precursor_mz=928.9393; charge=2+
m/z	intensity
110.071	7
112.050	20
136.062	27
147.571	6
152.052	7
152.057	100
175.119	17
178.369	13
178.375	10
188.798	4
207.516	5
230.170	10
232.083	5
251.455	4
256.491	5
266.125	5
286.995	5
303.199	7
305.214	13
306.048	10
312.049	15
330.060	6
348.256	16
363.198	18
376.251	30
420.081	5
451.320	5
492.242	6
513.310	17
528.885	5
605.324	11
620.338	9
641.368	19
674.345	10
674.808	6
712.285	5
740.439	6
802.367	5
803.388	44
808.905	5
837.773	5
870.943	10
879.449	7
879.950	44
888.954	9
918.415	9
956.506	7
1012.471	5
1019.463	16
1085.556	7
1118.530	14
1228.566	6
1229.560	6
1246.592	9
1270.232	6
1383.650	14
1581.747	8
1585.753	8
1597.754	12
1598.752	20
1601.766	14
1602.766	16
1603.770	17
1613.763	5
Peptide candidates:
  [TMTpro]-AHQVTDES[Phospho]LESTR, 99%
PTMs: a TMTpro tag on the N-terminus and phosphorylation on S8
Precursor mass error: +0.1 ppm
Bonds covered: 10 of 12
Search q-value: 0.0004
Neutral mass: 1855.864 Da
Stretches of unproven order: T5-D6, S11-T12
Labelled peaks: 110.07 -> Imm-H; 175.12 -> y1; 266.13 -> int(HQ); 305.21 -> tag ion; 348.26 -> a1; 363.20 -> y3; 376.25 -> b1; 492.24 -> y4; 513.31 -> b2; 605.32 -> y5; 641.37 -> b3; 674.35 -> y6-H3PO4; 674.81 -> b9-NH3++; 740.44 -> b4; 803.39 -> y7-H3PO4; 879.95 -> parent-H3PO4++; 918.42 -> y8-H3PO4; 956.51 -> b6; 1019.46 -> y9-H3PO4; 1085.56 -> b7; 1118.53 -> y10-H3PO4; 1246.59 -> y11-H3PO4; 1383.65 -> y12-H3PO4

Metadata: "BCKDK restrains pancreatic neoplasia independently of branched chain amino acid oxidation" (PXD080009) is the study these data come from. Sample from Mus musculus. Sample conditions: material: pancreas tissue; extract: phosphopeptide enrichment (Fe-NTA). The sample was digested using trypsin. The mass spectrometer used was Orbitrap Fusion Lumos, with HCD as the fragmentation method.